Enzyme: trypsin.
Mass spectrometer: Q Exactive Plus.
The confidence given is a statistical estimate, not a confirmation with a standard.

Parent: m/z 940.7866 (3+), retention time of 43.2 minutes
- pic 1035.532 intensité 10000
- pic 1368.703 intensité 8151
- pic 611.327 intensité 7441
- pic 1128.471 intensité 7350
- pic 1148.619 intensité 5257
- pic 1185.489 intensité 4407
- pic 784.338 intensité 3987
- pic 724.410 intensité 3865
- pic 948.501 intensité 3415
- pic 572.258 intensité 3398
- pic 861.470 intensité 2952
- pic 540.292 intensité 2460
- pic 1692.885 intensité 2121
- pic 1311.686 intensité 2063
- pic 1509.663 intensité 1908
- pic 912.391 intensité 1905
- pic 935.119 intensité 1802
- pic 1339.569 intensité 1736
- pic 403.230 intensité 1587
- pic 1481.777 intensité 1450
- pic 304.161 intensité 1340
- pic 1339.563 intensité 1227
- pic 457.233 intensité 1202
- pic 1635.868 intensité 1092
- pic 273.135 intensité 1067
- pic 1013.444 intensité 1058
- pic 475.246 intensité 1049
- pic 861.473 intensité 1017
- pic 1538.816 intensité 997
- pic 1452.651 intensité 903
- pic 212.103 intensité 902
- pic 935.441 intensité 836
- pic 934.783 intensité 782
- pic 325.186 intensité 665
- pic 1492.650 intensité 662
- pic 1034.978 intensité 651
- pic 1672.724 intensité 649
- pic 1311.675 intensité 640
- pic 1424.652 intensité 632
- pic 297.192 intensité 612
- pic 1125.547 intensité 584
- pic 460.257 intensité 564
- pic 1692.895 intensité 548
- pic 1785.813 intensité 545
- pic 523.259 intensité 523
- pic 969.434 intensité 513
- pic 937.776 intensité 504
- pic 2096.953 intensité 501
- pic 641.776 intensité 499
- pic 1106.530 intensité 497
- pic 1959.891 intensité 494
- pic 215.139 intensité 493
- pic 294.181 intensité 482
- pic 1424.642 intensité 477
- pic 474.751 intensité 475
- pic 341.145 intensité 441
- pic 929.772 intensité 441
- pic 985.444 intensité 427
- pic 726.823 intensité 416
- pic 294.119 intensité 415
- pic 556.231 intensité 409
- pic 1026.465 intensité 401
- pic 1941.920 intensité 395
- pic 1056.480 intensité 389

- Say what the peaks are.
  304.16 [y2+ +ER], 403.23 [y3+ +V], 540.29 [y4+ +H], 611.33 [y5+ +A], 724.41 [y6+ +I], 861.47 [y7+ +H], 948.50 [y8+ +S], 474.75 [y8++], 1035.53 [y9+ +S], 1148.62 [y10+ +L], 1311.69 [y11+ +Y], 1368.70 [y12+ +G], 1481.78 [y13+ +L], 1538.82 [y14+ +G], 1635.87 [y15+ +P], 1692.89 [y16+ +G], 457.23 [b3+ +NWR], 572.26 [b4+ +D], 784.34 [b6+ +PD], 912.39 [b7+ +Q], 1013.44 [b8+ +T], 1128.47 [b9+ +D], 1185.49 [b10+ +G], 641.78 [b11++ +P], 1339.57 [b12+ +G], 1452.65 [b13+ +L], 726.82 [b13++], 1509.66 [b14+ +G], 1672.72 [b15+ +Y], 1785.81 [b16+ +L], 1959.89 [b18+ +SS], 2096.95 [b19+ +H], 523.26 [y4-NH3+], 556.23 [b9-NH3++], 1492.65 [b14-NH3+], 273.14 [a2+], 985.44 [a8+], 1424.65 [a13+], 934.78 [prec-H2O+++], 935.12 [prec-NH3+++], 212.10 [internal GPG], 325.19 [internal GPGL], 341.15 [internal PDQ]

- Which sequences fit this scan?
  NWRDPDQTDGPGLGYLSSHIAHVER - high, 99%